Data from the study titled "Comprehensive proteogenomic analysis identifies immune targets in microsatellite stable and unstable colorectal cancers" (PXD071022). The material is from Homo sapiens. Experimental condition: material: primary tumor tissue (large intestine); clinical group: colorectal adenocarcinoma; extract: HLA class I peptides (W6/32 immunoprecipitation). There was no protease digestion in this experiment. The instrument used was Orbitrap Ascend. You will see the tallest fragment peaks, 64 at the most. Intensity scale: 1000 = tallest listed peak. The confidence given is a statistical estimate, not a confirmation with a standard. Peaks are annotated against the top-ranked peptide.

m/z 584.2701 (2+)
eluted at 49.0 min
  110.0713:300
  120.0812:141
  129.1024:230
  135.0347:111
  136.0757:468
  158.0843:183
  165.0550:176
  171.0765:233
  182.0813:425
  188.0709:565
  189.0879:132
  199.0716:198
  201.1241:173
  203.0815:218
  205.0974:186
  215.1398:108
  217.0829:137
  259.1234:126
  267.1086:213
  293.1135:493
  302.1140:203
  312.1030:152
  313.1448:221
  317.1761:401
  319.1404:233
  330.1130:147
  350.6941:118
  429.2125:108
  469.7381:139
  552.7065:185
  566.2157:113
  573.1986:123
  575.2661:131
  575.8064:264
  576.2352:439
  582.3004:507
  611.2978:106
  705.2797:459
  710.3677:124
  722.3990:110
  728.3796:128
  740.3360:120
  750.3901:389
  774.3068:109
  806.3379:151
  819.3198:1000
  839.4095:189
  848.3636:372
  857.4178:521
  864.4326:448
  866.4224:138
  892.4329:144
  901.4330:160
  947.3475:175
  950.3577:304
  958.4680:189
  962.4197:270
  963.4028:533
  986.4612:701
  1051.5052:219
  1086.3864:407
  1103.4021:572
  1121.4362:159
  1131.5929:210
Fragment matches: 110.0713 (imm. H), 120.0812 (imm. F), 136.0757 (imm. Y), 182.0813 (y1), 267.1086 (b2), 293.1135 (y2-H2O), 429.2125 (b7^2), 575.2661 (p-H2O^2), 611.2978 (b5-H2O), 710.3677 (b6-H2O), 728.3796 (b6), 839.4095 (b7-H2O), 857.4178 (b7), 901.4330 (y7), 958.4680 (a8), 986.4612 (b8)
Ranked matches:
1. HEKFSVEEY, probability 0.98
Modifications: none
Elemental formula: C53H74N12O18
Intensity explained: 26%
Backbone bonds with an ion: 4 of 8
Residues the ladder does not order: H1-E2, K3-V6